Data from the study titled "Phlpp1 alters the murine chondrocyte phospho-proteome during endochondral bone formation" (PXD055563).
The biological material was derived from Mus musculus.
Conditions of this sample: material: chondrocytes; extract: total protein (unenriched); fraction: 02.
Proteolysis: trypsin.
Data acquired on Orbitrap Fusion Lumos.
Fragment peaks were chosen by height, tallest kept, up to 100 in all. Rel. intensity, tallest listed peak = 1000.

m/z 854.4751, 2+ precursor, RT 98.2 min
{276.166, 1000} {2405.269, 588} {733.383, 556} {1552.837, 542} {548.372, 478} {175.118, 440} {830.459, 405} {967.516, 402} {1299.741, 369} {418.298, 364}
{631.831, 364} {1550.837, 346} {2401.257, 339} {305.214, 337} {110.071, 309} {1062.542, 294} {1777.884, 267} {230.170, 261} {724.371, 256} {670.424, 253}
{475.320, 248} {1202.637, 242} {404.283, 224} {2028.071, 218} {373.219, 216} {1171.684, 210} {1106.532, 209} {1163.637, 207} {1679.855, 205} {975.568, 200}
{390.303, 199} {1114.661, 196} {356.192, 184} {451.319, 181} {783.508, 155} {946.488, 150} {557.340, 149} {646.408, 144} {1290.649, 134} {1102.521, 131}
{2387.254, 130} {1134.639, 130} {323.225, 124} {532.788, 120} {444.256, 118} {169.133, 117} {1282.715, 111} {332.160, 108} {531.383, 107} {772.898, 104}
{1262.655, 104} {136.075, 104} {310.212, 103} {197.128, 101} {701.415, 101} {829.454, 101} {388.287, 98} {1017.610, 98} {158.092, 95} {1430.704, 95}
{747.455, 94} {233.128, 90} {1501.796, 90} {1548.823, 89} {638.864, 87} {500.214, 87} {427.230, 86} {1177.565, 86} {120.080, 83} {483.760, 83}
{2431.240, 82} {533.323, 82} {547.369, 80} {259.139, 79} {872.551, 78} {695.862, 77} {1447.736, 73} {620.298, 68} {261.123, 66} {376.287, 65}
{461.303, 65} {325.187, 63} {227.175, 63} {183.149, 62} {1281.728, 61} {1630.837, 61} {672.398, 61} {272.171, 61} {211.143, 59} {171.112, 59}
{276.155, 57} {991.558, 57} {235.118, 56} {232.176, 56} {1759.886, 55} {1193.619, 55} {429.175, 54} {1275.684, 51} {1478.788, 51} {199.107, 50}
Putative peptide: (tmtpro)-IIDTLDIGATDTR, probability 99%
Formula: C67[13C]7H127N17[15N]2O26
Theoretical neutral mass: 1706.9375 Da
Mass error: -1.1 ppm
Backbone bonds with an ion: 8 of 12
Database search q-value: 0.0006
From protein: Matrilin-3 (Matn3, O35701)
Protein positions: 104-116
Organism: Mus musculus
Neutral mass: 1706.936 Da
Order not shown by the fragments: L5-D6, G8-D11
Annotation: 175.118 y1, 276.166 y2, 620.298 y6, 733.383 y7, 1062.542 y10, 1177.565 y11, 1290.649 y12, 418.298 b1, 531.383 b2, 646.408 b3, 747.455 b4, 975.568 b6, 158.092 y1-NH3, 259.139 y2-NH3, 1299.741 b10-H2O, 390.303 a1, 305.214 tag ion